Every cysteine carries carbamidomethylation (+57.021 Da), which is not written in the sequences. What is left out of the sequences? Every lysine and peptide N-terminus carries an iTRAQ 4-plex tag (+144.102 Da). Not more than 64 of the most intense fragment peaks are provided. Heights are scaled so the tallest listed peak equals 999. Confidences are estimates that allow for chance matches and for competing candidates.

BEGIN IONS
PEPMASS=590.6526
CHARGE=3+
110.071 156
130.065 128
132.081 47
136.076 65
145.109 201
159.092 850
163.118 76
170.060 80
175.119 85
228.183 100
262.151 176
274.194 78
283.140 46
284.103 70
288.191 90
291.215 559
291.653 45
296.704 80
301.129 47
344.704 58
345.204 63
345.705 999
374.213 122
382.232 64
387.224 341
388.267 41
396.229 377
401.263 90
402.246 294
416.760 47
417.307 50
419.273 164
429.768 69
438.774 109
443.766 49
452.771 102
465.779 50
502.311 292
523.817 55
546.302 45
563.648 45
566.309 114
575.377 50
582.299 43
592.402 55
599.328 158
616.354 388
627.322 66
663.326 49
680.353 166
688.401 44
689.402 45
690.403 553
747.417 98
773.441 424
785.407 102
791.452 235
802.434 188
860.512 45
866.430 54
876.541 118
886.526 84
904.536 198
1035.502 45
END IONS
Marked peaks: 291.215 y1 +K | 419.273 y2 +Q | 566.309 y3 +M(+15.99) | 680.353 y4 +N | 866.430 y5 +W | 417.307 b1 +K | 575.377 b3 +SA | 288.191 b3^2 | 690.403 b4 +D | 345.705 b4^2 | 791.452 b5 +T | 396.229 b5^2 | 904.536 b6 +L | 452.771 b6^2 | 401.263 y2-H2O | 402.246 y2-NH3 | 502.311 y3-CH4SO | 616.354 y4-CH4SO | 663.326 y4-NH3 | 802.434 y5-CH4SO | 773.441 b5-H2O | 387.224 b5-H2O^2 | 886.526 b6-H2O | 443.766 b6-H2O^2 | 876.541 a6 | 301.129 internal-WN | 159.092 imm W | 145.109 whole tag
Rank 1: KSADTLWNM(+15.99)QK
ID confidence: probable
Mods: oxidation on M9; Formula: C69[13C]9H128N19[15N]3O22S; Precursor mass error: -8.3 ppm; Intensity explained: 73%; Bonds covered: 9 of 10; Source protein: L-lactate dehydrogenase C chain (Ldhc, P00342); Precursor neutral mass: 1768.936 Da; Order taken from the database: S2-A3

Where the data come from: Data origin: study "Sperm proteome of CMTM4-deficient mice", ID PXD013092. Sample from Mus musculus. The sample: material: sperm; itraq mix: Cmtm4 knockout and wild type. The protein sample was treated with trypsin for digestion. Instrument = Q Exactive.